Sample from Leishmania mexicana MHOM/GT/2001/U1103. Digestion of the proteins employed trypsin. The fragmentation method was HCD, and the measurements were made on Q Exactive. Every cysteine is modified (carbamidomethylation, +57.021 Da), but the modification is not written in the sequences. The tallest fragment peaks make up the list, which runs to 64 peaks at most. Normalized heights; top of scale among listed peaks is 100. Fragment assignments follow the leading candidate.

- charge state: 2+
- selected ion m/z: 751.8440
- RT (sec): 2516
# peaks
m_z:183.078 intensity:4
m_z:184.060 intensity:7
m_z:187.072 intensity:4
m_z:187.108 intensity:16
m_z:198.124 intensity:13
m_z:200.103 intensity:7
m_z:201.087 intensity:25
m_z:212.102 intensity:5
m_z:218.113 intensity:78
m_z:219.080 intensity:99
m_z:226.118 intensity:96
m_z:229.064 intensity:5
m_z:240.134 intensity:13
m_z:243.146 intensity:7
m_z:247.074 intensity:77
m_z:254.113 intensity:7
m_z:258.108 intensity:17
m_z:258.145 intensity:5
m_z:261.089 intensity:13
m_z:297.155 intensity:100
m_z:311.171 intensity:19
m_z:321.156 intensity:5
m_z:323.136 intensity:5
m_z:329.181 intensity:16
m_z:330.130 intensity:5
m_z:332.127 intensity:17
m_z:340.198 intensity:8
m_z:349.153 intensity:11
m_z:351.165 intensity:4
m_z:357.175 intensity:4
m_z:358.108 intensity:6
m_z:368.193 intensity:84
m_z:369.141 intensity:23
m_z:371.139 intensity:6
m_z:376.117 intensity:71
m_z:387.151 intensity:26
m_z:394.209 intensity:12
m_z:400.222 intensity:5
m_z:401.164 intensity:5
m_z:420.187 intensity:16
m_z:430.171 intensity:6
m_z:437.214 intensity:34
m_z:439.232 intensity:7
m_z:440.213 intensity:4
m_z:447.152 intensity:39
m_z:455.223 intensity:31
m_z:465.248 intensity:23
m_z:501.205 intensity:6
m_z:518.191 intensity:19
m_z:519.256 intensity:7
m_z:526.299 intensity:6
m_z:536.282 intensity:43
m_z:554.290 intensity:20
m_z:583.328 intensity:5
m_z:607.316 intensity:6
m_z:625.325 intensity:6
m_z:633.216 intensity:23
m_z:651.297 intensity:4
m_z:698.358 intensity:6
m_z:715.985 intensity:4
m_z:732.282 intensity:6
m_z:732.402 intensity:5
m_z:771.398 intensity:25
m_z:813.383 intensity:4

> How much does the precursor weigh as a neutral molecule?
First m/z − 1.00728, then × 2: 1501.673 Da.

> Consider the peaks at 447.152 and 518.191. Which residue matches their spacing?
Subtraction gives 71.039, which matches the residue mass of alanine (A) (71.037).

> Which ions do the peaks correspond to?
  218.113 y2
  771.398 y8
  247.074 b2
  376.117 b3
  447.152 b4
  518.191 b5
  633.216 b6
  732.282 b7
  200.103 y2-H2O
  201.087 y2-NH3
  229.064 b2-H2O
  358.108 b3-H2O
  219.080 a2
  240.134 internal ASV-H2O
  258.108 internal AAD
  258.145 internal ASV
  297.155 internal PQA
  329.181 internal AASV
  332.127 internal MEA
  357.175 internal AADV
  368.193 internal PQAA
  387.151 internal EAAD
  440.213 internal DVPQ
  455.223 internal PQAAS
  554.290 internal PQAASV

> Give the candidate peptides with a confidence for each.
DMEAADVPQAASVAQ (0.99)

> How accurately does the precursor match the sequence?
The expected m/z is 751.8432, making the error +1.0 ppm.

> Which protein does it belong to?
CFA20 domain-containing protein (LMXM_21_0380, E9AV05), residues 201 to 215.

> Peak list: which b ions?
b2, b3, b4, b5, b6 and b7.

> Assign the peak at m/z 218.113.
m/z 218.113, ion y2, the last 2 residues (AQ), charge 1+.